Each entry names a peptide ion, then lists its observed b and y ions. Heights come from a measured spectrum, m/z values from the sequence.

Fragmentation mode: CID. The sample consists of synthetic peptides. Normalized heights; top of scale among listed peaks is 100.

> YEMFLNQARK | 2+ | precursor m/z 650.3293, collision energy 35
293.113 / 36 b2
303.214 / 5 y2
365.222 / 4 y6^2+
374.251 / 9 y3
424.154 / 14 b3
438.756 / 12 y7^2+
502.310 / 13 y4
504.276 / 100 y8^2+
568.798 / 18 y9^2+
571.222 / 9 b4
577.277 / 4 b9^2+
616.353 / 46 y5
684.306 / 6 b5
729.437 / 47 y6
798.349 / 1 b6
876.505 / 39 y7
926.408 / 3 b7
997.445 / 14 b8
1007.545 / 34 y8
1136.588 / 3 y9
1153.546 / 15 b9

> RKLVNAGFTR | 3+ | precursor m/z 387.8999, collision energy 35
175.119 / 5 y1
199.647 / 2 b3^2+
212.121 / 2 y3^2+
240.632 / 3 y4^2+
249.182 / 6 b4^2+
276.167 / 17 y2
285.203 / 3 b2
306.203 / 6 b5^2+
333.172 / 25 y6^2+
341.722 / 7 b6^2+
370.232 / 14 b7^2+
382.706 / 37 y7^2+
398.287 / 4 b3
423.235 / 25 y3
443.767 / 1 b8^2+
480.257 / 100 y4
494.290 / 2 b9^2+
497.356 / 21 b4
503.296 / 4 y9^2+
551.294 / 44 y5
611.399 / 5 b5
665.337 / 13 y6

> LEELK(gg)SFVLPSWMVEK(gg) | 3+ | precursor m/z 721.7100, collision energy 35
243.134 / 10 b2
245.137 / 1 y3^2+
261.156 / 18 y1
310.657 / 17 y4^2+
372.177 / 20 b3
390.198 / 16 y2
403.697 / 1 y5^2+
447.213 / 8 y6^2+
481.253 / 7 b7^2+
485.261 / 19 b4
489.267 / 12 y3
495.739 / 40 y7^2+
530.787 / 16 b8^2+
552.281 / 27 y8^2+
587.329 / 37 b9^2+
601.816 / 12 y9^2+
620.307 / 14 y4
635.856 / 7 b10^2+
675.350 / 6 y10^2+
679.372 / 22 b11^2+
727.398 / 9 b5
772.411 / 8 b12^2+
806.387 / 11 y5
814.430 / 10 b6
837.932 / 9 b13^2+
839.935 / 22 y12^2+
887.466 / 16 b14^2+
893.419 / 8 y6
896.477 / 14 y13^2+
951.987 / 33 b15^2+
960.998 / 15 y14^2+
961.499 / 32 b7
990.471 / 100 y7
1025.519 / 7 y15^2+
1060.567 / 21 b8
1103.555 / 14 y8
1173.651 / 31 b9
1202.624 / 5 y9

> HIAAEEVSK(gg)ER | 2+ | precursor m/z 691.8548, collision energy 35
251.150 / 25 b2
304.162 / 14 y2
322.187 / 4 b3
393.224 / 4 b4
522.267 / 8 b5
531.265 / 2 y8^2+
546.299 / 21 y3
604.799 / 1 b10^2+
623.325 / 10 y10^2+
633.331 / 20 y4
651.310 / 10 b6
732.400 / 11 y5
750.378 / 10 b7
837.410 / 3 b8
861.442 / 15 y6
990.485 / 13 y7
1061.522 / 23 y8
1079.548 / 3 b9
1132.559 / 100 y9
1208.591 / 3 b10
1245.643 / 6 y10

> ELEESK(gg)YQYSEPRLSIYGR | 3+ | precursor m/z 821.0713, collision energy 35
243.134 / 1 b2
354.706 / 2 y6^2+
372.177 / 3 b3
395.204 / 3 y3
432.756 / 2 y7^2+
481.283 / 100 y8^2+
497.230 / 4 b7^2+
501.219 / 3 b4
508.288 / 4 y4
545.804 / 29 y9^2+
561.259 / 1 b8^2+
588.251 / 4 b5
589.320 / 54 y10^2+
595.320 / 8 y5
670.852 / 76 y11^2+
708.404 / 10 y6
734.881 / 97 y12^2+
750.828 / 6 b11^2+
799.354 / 31 b12^2+
816.412 / 1 y13^2+
830.389 / 2 b6
864.505 / 1 y7
877.405 / 3 b13^2+
933.947 / 2 b14^2+
937.481 / 23 y14^2+
961.558 / 10 y8
977.463 / 2 b15^2+
980.997 / 95 y15^2+
993.452 / 10 b7
1045.519 / 63 y16^2+
1090.600 / 2 y9
1110.040 / 32 y17^2+
1115.537 / 3 b17^2+
1121.511 / 6 b8
1144.047 / 3 b18^2+
1166.582 / 3 y18^2+
1284.574 / 3 b9
1371.606 / 2 b10
1500.649 / 2 b11